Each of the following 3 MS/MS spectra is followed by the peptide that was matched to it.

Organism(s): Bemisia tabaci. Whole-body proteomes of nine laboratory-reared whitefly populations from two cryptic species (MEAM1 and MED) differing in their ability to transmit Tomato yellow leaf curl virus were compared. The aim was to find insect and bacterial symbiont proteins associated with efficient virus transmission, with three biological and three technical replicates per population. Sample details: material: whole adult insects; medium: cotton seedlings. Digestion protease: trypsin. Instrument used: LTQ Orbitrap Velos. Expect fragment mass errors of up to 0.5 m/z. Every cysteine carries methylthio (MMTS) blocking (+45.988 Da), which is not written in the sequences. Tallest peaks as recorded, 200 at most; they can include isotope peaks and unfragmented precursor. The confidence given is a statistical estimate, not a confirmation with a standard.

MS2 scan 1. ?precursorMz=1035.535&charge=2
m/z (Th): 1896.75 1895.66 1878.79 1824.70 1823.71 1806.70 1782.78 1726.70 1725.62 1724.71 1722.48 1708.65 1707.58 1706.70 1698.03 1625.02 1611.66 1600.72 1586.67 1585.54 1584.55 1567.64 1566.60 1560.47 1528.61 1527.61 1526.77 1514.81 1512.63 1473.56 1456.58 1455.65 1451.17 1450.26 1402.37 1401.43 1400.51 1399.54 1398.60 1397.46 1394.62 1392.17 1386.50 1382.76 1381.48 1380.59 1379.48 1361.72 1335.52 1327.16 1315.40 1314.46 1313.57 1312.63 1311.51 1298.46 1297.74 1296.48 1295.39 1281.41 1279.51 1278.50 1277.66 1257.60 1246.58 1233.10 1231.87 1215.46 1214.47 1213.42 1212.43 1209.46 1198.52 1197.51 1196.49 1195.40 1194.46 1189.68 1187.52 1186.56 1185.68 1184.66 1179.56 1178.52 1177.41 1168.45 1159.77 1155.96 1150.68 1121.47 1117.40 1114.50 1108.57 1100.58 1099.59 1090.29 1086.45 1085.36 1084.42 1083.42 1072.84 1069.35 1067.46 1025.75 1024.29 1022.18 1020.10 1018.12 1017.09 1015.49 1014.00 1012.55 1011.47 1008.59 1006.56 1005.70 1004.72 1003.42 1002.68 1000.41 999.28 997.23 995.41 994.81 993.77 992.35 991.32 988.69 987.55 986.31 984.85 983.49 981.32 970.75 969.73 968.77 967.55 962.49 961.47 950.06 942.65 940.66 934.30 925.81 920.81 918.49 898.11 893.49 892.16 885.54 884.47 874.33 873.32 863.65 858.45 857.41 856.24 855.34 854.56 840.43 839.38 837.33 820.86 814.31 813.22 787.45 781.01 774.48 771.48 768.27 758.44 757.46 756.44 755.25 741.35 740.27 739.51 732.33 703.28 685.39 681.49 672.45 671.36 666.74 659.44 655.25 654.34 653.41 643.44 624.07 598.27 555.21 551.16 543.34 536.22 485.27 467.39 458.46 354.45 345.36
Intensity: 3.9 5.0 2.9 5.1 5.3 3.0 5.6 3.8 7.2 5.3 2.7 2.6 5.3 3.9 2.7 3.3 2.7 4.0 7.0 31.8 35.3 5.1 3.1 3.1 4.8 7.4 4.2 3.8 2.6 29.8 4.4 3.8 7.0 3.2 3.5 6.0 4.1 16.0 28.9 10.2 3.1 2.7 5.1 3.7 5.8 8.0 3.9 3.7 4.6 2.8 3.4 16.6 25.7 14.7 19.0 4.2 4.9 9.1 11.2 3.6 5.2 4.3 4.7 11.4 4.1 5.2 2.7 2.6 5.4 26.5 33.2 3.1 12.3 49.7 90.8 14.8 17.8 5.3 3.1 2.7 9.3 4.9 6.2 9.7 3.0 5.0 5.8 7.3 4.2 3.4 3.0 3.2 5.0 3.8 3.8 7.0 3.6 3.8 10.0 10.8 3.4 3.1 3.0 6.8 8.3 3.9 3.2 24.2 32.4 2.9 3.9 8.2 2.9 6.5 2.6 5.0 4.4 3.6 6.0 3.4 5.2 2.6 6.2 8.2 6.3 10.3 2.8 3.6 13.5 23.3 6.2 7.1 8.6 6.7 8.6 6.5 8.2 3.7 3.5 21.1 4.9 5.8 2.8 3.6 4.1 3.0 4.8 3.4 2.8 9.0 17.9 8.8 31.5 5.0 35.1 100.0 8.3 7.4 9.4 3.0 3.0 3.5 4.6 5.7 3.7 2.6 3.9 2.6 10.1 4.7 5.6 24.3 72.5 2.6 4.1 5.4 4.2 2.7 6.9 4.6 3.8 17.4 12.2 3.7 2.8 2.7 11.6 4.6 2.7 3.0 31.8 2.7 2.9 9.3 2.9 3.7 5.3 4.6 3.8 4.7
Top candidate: AVNSIGESDPLETPNSIVAR with an M+1 precursor, 99%
Molecular formula: C87H145N25O33
Intensity explained: 48%
Protein match: non-specific serine/threonine protein kinase (BEMITA_LOCUS13833, A0A9P0AP93)
Peak assignments: 756.44: y7; 857.41: y8; 986.31: y9; 1099.59: y10; 1196.49: y11; 1311.51: y12; 1398.60: y13; 1527.61: y14; 1584.55: y15; 950.06: y18(2+); 485.27: b5; 671.36: b7; 873.32: b9; 1083.42: b11; 1212.43: b12; 1313.57: b13; 1611.66: b16; 1724.71: b17; 1823.71: b18; 839.38: y8-H2O; 1178.52: y11-H2O; 1380.59: y13-H2O; 654.34: b7-NH3; 740.27: b8-H2O; 856.24: b9-NH3; 1194.46: b12-H2O; 1295.39: b13-H2O; 1706.70: b17-H2O; 655.25: b7-NH3 13C; 757.46: y7 13C; 858.45: y8 13C; 874.33: b9 13C; 1197.51: y11 13C; 1213.42: b12 13C; 1312.63: y12 13C; 1314.46: b13 13C; 1399.54: y13 13C; 1528.61: y14 13C; 1585.54: y15 13C; 1824.70: b18 13C

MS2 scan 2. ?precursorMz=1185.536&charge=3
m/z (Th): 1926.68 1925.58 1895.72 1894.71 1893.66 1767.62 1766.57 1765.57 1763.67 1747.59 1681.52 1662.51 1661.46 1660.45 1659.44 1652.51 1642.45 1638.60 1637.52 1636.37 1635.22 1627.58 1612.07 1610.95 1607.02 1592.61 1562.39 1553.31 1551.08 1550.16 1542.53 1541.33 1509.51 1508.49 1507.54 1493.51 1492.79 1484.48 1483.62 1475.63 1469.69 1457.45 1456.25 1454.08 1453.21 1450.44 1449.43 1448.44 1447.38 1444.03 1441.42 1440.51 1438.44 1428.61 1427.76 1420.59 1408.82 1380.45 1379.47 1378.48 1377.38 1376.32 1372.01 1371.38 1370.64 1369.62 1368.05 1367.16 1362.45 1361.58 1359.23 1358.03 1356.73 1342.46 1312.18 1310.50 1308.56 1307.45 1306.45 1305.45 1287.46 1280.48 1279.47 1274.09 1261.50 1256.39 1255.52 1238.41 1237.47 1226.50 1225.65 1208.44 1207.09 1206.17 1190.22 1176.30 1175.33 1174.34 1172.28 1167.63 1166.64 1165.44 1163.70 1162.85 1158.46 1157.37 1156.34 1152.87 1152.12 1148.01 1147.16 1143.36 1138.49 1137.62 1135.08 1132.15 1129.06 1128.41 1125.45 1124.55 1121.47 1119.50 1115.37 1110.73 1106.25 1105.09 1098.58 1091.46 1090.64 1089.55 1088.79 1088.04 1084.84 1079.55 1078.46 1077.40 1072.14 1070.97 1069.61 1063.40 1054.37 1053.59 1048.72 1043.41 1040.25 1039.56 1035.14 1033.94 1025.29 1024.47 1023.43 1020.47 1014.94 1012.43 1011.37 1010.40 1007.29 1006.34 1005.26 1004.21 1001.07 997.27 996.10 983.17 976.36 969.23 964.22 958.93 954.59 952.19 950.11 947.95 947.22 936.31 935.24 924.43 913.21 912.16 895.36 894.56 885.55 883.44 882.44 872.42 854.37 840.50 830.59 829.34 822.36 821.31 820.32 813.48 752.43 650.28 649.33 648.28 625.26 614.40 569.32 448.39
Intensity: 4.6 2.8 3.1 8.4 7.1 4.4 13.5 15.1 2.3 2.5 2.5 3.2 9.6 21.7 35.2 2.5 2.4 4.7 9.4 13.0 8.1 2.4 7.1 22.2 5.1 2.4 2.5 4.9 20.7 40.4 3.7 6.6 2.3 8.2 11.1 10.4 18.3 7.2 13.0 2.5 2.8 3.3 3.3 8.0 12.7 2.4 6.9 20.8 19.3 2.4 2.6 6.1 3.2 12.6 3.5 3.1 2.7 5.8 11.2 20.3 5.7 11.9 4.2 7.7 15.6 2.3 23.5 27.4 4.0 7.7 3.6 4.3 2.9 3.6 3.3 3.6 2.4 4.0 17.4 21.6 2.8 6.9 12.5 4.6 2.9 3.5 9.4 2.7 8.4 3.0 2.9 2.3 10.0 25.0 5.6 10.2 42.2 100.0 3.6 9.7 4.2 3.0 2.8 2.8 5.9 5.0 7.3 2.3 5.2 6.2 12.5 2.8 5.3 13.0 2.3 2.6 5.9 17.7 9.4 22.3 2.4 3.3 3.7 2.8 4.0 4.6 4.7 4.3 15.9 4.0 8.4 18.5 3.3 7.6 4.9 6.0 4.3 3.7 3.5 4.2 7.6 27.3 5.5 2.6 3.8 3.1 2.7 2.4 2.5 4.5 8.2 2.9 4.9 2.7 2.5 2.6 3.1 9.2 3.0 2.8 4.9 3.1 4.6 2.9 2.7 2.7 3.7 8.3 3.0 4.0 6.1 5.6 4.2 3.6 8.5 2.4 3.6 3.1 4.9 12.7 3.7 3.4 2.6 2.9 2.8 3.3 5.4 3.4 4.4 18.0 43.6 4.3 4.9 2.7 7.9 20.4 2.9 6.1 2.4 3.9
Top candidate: LGLGIDEDETVHVEEEKPDAAMPAADGDAEDASR with an M+2 precursor, 99%
Molecular formula: C146H230N40O61S
Intensity explained: 57%
Peak assignments: 648.28: y6; 820.32: y8; 935.24: y9; 1006.34: y10; 1077.40: y11; 1174.34: y12; 1305.45: y13; 1376.32: y14; 1447.38: y15; 1659.44: y17; 894.56: y18(2+); 958.93: y19(2+); 1023.43: y20(2+); 1088.04: y21(2+); 1137.62: y22(2+); 1206.17: y23(2+); 1255.52: y24(2+); 1370.64: y26(2+); 1428.61: y27(2+); 1492.79: y28(2+); 1550.16: y29(2+); 1635.22: y31(2+); 1090.64: y31(3+); 1147.16: y33(3+); 569.32: b6; 1043.41: b10; 1279.47: b12; 1378.48: b13; 1507.54: b14; 1765.57: b16; 1053.59: b19(2+); 1088.79: b20(2+); 1367.16: b26(2+); 1453.21: b28(2+); 1610.95: b31(2+); 1483.62: y28-H2O(2+); 1124.55: b21(2+) or b11-H2O; 1128.41: y32(3+) or y22-H2O(2+); 649.33: y6 13C; 821.31: y8 13C; 936.31: y9 13C; 1007.29: y10 13C; 1078.46: y11 13C; 1175.33: y12 13C; 1280.48: b12 13C; 1306.45: y13 13C; 1377.38: y14 13C; 1379.47: b13 13C; 1448.44: y15 13C; 1508.49: b14 13C; 1660.45: y17 13C; 1766.57: b16 13C

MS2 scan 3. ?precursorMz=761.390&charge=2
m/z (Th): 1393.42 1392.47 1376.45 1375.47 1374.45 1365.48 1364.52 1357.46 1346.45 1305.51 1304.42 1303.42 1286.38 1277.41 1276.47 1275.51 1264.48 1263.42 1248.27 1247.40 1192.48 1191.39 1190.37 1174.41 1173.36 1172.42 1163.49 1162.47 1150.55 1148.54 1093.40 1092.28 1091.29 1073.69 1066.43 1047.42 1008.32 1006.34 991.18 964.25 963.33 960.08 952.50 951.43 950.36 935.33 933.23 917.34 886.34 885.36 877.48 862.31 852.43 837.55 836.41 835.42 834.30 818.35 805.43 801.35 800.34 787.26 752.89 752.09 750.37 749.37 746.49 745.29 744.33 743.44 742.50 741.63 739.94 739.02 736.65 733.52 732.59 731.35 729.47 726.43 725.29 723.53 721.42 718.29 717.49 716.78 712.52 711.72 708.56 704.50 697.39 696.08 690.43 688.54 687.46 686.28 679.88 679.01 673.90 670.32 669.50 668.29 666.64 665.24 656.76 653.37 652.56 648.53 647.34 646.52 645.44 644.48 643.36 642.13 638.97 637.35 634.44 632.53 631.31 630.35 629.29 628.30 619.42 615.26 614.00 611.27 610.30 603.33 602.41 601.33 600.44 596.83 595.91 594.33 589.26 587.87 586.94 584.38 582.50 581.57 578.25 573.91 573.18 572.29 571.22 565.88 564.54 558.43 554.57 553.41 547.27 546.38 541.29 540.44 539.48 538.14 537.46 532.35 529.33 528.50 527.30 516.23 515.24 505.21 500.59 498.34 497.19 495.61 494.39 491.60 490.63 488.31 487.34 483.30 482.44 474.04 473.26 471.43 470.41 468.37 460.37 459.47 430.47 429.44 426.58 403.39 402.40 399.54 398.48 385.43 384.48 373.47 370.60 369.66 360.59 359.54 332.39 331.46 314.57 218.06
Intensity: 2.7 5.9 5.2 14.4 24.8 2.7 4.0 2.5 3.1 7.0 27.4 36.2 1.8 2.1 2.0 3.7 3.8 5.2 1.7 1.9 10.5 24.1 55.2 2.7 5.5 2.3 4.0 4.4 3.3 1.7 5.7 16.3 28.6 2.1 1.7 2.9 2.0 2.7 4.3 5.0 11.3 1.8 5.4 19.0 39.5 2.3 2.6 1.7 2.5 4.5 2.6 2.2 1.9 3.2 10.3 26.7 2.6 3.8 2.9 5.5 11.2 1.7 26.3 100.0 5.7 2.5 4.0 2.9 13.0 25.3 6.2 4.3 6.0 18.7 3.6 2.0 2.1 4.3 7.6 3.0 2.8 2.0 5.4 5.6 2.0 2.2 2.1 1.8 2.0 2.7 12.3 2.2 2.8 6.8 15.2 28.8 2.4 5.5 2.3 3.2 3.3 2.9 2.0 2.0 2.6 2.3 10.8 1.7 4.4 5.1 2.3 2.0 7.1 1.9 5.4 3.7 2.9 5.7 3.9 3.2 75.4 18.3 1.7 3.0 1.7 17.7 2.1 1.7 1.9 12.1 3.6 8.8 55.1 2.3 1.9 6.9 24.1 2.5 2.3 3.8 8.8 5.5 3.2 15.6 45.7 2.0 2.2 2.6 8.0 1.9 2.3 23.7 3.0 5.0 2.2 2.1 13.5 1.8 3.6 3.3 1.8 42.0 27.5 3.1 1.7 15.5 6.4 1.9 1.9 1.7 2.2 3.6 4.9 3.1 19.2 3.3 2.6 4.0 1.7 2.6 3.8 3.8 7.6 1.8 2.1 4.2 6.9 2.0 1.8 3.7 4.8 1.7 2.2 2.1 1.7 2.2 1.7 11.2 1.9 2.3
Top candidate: RTPTDDNYQVIAK with an M+1 precursor, 99%
Molecular formula: C65H105N19O23
Intensity explained: 43%
Protein match: Uncharacterized protein (BEMITA_LOCUS6367, A0A9P0CBI9)
Peak assignments: 218.06: y2; 835.42: y7; 950.36: y8; 1263.42: y11; 1364.52: y12; 571.22: b5; 686.28: b6; 800.34: b7; 963.33: b8; 1091.29: b9; 546.38: b9(2+); 1190.37: b10; 595.91: b10(2+); 1303.42: b11; 1374.45: b12; 1047.42: y9-H2O; 1172.42: b10-H2O; 1173.36: b10-NH3; 1357.46: b12-NH3; 752.09: p-H2O(2+); 572.29: b5 13C; 687.46: b6 13C; 801.35: b7 13C; 836.41: y7 13C; 951.43: y8 13C; 964.25: b8 13C; 1092.28: b9 13C; 1174.41: b10-NH3 13C; 1191.39: b10 13C; 1264.48: y11 13C; 1304.42: b11 13C; 1365.48: y12 13C; 1375.47: b12 13C